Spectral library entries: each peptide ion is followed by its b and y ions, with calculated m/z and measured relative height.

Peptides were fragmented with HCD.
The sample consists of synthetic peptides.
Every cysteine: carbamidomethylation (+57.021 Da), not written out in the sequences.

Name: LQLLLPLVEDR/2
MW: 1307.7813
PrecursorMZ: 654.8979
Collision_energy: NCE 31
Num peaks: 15
175.119 120 y1+
242.150 679 b2+
290.146 50 y2+
355.234 509 b3+
364.701 40 y6++
419.188 30 y3+
421.243 10 y7++
468.318 200 b4+
518.257 30 y4+
581.402 40 b5+
631.341 30 y5+
728.394 999 y6+
841.478 390 y7+
954.562 330 y8+
1067.646 500 y9+

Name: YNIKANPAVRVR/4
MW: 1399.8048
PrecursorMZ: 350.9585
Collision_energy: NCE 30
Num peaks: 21
175.119 130 y1+
233.154 50 y6+++
260.150 30 b4++
265.182 30 y4++
274.187 30 y2+
278.114 40 b2+
300.701 80 y5++
337.545 80 y9+++
349.227 519 y6++
375.240 60 y10+++
406.248 230 y7++
413.254 110 y11+++
441.767 929 y8++
505.815 999 y9++
529.357 20 y4+
562.357 80 y10++
590.330 10 b5+
600.394 20 y5+
697.447 70 y6+
811.490 20 y7+
882.527 20 y8+

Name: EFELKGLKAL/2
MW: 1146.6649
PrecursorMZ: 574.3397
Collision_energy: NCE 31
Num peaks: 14
132.102 770 y1+
203.139 999 y2+
277.118 674 b2+
331.234 385 y3+
371.763 193 y7++
406.161 662 b3+
436.284 180 y8++
501.340 493 y5+
508.792 590 b9++
509.818 301 y9++
629.434 951 y6+
742.519 626 y7+
817.445 566 b7+
871.561 819 y8+

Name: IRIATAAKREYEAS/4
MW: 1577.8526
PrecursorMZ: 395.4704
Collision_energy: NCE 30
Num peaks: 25
106.050 999 y1+
135.600 10 b2++
177.087 90 y2+
192.142 20 b3++
227.660 20 b4++
270.192 480 b2+
278.184 70 b5++
349.221 10 b7++
370.896 50 b10+++
383.277 370 b3+
425.251 80 b11+++
437.230 70 y12+++
454.314 529 b4+
468.265 310 b12+++
491.319 50 b9++
491.944 370 b13+++
512.757 80 y9++
555.361 340 b5+
555.841 150 b10++
563.280 110 y10++
626.398 390 b6+
637.372 190 b11++
697.436 110 b7+
701.894 490 b12++
953.469 20 y8+

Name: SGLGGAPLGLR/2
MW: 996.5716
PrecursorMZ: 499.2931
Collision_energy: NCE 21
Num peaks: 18
145.061 30 b2+
175.119 20 y1+
258.145 290 b3+
278.184 20 y5++
315.166 140 b4+
345.224 40 y3+
370.724 20 y8++
372.188 40 b5+
427.266 320 y9++
443.225 260 b6+
455.777 40 y10++
458.309 10 y4+
555.361 819 y5+
626.398 110 y6+
653.362 20 b8+
683.420 330 y7+
740.441 999 y8+
853.525 20 y9+

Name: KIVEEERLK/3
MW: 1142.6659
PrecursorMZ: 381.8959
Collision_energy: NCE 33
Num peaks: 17
147.113 480 y1+
242.186 58 b2+
260.197 58 y2+
273.174 58 y4++
341.255 38 b3+
402.217 58 y6++
416.298 134 y3+
442.745 19 b7++
451.751 134 y7++
470.297 19 b4+
508.293 96 y8++
545.341 346 y4+
674.383 480 y5+
728.383 58 b6+
803.426 999 y6+
884.484 19 b7+
902.494 384 y7+

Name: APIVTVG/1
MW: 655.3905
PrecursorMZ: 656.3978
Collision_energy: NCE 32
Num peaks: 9
169.097 460 b2+
175.108 110 y2+
276.155 60 y3+
282.181 999 b3+
375.224 60 y4+
381.250 529 b4+
482.297 290 b5+
581.366 60 b6+
585.361 30 y6+

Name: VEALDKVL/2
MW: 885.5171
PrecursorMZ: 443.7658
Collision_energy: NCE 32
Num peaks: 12
132.102 999 y1+
229.118 599 b2+
231.170 40 y2+
294.192 20 y5++
300.155 230 b3+
359.265 110 y3+
474.292 140 y4+
587.376 70 y5+
656.361 200 b6+
658.413 200 y6+
755.430 50 b7+
787.456 90 y7+

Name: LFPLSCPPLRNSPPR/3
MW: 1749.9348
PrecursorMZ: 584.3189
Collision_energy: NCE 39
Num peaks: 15
175.119 200 y1+
261.160 100 b2+
272.172 50 y2+
369.224 70 y3+
456.257 40 y4+
468.772 20 y8++
517.299 310 y9++
570.299 40 y5+
597.314 150 y10++
640.830 999 y11++
648.350 20 b11++
697.372 699 y12++
745.898 679 y13++
936.537 10 y8+
1033.590 20 y9+